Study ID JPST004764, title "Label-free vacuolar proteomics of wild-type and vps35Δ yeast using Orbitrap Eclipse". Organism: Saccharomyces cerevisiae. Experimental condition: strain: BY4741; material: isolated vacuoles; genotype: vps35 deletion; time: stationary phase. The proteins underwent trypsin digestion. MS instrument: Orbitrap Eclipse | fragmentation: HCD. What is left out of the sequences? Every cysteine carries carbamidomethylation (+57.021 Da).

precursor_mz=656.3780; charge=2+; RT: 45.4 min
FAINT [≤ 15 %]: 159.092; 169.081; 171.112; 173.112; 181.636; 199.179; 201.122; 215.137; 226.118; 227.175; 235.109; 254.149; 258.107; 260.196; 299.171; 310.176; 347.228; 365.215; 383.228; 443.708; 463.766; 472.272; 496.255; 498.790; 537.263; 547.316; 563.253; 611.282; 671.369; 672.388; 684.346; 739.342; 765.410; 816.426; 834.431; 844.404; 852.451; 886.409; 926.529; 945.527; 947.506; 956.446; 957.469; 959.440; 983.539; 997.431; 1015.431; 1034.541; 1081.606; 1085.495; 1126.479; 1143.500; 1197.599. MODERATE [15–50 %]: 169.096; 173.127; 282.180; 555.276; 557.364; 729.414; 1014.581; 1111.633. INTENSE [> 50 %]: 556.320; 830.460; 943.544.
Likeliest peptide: TVPALTGDPLSIK (secure, 99%)
Theoretical neutral mass: 1310.7446 Da | Precursor error: -2.4 ppm | Matched intensity: 75% | Bonds covered: 10 of 12 | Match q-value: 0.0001 | Taxon: Saccharomyces cerevisiae | Precursor neutral mass: 1310.741 Da
Labelled peaks:
260.196: y2
347.228: y3
557.364: y5
672.388: y6
729.414: y7
830.460: y8
943.544: y9
472.272: y9++
1014.581: y10
1111.633: y11
556.320: y11++
201.122: b2
852.451: b9
463.766: y9-NH3++
498.790: y10-H2O++
547.316: y11-H2O++
834.431: b9-H2O
1034.541: b11-H2O
173.127: a2
169.096: int. PA
215.137: int. LT
282.180: int. PAL
383.228: int. PALT
555.276: int. PALTGD